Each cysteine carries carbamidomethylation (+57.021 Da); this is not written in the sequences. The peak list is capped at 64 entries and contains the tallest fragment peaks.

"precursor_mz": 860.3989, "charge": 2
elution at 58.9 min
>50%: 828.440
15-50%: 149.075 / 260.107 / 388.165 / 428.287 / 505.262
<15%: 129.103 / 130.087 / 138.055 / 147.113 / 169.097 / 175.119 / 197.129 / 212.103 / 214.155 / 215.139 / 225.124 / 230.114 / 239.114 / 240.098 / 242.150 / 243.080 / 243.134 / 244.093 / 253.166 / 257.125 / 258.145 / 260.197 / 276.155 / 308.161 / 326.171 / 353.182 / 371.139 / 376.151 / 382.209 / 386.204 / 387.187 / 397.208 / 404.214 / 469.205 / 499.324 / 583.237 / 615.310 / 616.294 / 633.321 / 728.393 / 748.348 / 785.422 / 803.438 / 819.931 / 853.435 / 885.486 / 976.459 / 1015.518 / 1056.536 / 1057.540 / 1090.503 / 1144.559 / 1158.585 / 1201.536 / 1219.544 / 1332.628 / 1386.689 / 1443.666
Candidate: MQQLENDLDQTQEK, probability 0.99
Molecular formula: C69H114N20O29S
Calculated monoisotopic mass: 1718.7781 Da
Intensity explained: 39%
Bonds covered: 11 of 13
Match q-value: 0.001
Observed mass: 1718.783 Da
Order not fixed by the main ion series: M1-Q2, D7-L8
Assigned peaks: {"147.11": "y1", "276.16": "y2", "404.21": "y3", "505.26": "y4", "633.32": "y5", "748.35": "y6", "976.46": "y8", "1090.50": "y9", "1219.54": "y10", "1332.63": "y11", "260.11": "b2", "388.17": "b3", "129.10": "y1-H2O", "130.09": "y1-NH3", "258.15": "y2-H2O", "386.20": "y3-H2O", "387.19": "y3-NH3", "615.31": "y5-H2O", "616.29": "y5-NH3", "1201.54": "y10-H2O", "1443.67": "y12-NH3", "243.08": "b2-NH3", "371.14": "b3-NH3"}

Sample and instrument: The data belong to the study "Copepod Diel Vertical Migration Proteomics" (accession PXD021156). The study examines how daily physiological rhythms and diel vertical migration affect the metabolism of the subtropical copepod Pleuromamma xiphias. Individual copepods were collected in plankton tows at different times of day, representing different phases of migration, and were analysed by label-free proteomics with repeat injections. Conditions of this sample: organism: Pleuromamma xiphias; material: whole body (single copepod); setting: open ocean, subtropical Atlantic, plankton tow. Protease for the digest: trypsin. Run on Q Exactive, fragmented with HCD.